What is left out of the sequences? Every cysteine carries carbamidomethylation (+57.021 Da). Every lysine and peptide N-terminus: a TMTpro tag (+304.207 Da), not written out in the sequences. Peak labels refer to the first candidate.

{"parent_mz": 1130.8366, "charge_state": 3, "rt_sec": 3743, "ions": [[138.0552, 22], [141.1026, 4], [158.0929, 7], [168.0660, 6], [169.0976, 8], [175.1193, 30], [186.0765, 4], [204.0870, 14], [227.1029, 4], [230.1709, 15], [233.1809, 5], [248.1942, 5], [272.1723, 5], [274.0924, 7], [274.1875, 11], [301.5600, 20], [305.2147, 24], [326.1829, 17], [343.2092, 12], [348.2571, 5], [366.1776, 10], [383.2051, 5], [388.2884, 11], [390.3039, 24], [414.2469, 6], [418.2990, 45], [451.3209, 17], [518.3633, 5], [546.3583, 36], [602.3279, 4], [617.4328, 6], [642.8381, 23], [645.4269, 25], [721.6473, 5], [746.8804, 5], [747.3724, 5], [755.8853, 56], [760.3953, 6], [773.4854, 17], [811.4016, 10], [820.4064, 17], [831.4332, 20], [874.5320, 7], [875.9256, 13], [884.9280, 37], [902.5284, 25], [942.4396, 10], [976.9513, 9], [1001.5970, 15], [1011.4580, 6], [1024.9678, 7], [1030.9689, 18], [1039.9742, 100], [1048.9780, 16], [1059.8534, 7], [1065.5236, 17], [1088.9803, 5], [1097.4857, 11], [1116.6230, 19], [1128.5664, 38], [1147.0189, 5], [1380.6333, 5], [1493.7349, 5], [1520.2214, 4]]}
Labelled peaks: int PA-CO = 141.1026, y1-NH3 = 158.0929, int PA = 169.0976, y1 = 175.1193, int EP = 227.1029, whole tag = 305.2147, y3-NH3 = 326.1829, y3 = 343.2092, int PER = 383.2051, a1 = 390.3039, y4 = 414.2469, b1 = 418.2990, a2 = 518.3633, b2 = 546.3583, y6 = 602.3279, a3 = 617.4328, y13++ = 642.8381, b3 = 645.4269, y15-H2O++ = 746.8804, y15-NH3++ = 747.3724, y15++ = 755.8853, y8 = 760.3953, b4 = 773.4854, y16-H2O++ = 811.4016, y16++ = 820.4064, y9 = 831.4332, a5 = 874.5320, y17-H2O++ = 875.9256, y17++ = 884.9280, b5 = 902.5284, y18++ = 942.4396, y19-H3PO4++ = 976.9513, b6 = 1001.5970, b7 = 1116.6230, y12 = 1128.5664, y15-NH3 = 1493.7349
Assignment: IQVQEVDGS[+79.9663]S[+79.9663]DEEPERPAEASATSAPAR [almost certain, 99%]
PTMs: phosphorylation on S9 and phosphorylation on S10
Cleavages seen: 19 of 27
Protein: Sperm-associated antigen 1 (Spag1, Q80ZX8)
Measured neutral mass: 3389.488 Da

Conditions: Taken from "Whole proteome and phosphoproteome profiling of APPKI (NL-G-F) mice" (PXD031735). The sample under study is from Mus musculus. Sample details: material: brain. Cleaved with trypsin. Instrument used: Q Exactive HF. Fragmentation used: HCD.